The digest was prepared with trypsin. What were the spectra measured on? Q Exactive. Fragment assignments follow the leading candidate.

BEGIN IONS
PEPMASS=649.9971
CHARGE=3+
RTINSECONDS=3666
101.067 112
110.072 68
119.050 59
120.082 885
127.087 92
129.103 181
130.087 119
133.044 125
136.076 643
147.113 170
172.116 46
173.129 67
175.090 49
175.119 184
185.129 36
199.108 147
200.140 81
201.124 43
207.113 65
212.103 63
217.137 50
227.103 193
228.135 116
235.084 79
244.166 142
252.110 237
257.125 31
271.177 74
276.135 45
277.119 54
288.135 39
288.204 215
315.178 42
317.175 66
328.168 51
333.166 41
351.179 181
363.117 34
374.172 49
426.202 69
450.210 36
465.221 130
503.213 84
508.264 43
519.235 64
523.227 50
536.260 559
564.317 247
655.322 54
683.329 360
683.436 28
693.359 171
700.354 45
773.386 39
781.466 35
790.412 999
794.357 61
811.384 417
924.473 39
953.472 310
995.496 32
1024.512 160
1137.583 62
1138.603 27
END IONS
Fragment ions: 175.119 y1+ +R | 288.204 y2+ +L | 564.317 y4+ +FE | 693.359 y5+ +E | 790.412 y6+ +P | 953.472 y7+ +Y | 1024.512 y8+ +A | 252.110 b2+ +NH | 351.179 b3+ +V | 465.221 b4+ +N | 536.260 b5+ +A | 683.329 b6+ +F | 811.384 b7+ +Q | 924.473 b8+ +L | 271.177 y2-NH3+ | 773.386 y6-NH3+ | 235.084 b2-NH3+ | 333.166 b3-H2O+ | 519.235 b5-NH3+ | 794.357 b7-NH3+ | 508.264 a5+ | 185.129 internal LA | 199.108 internal PE-CO | 227.103 internal PE | 276.135 internal FQ | 277.119 internal EF | 374.172 internal PEF | 503.213 internal PEFE | 110.072 imm H | 120.082 imm F | 136.076 imm Y
Assignment: NHVNAFQLAYPEFELR - 99%
Explained intensity: 75%
Cleavages seen: 13 of 15
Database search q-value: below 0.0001
From protein: DUF2156 domain-containing protein (FUT82_09750, A0A0B7GVK1)
Position in protein: 143-158
Observed mass: 1946.969 Da
Order taken from the database: N1-H2, F13-E14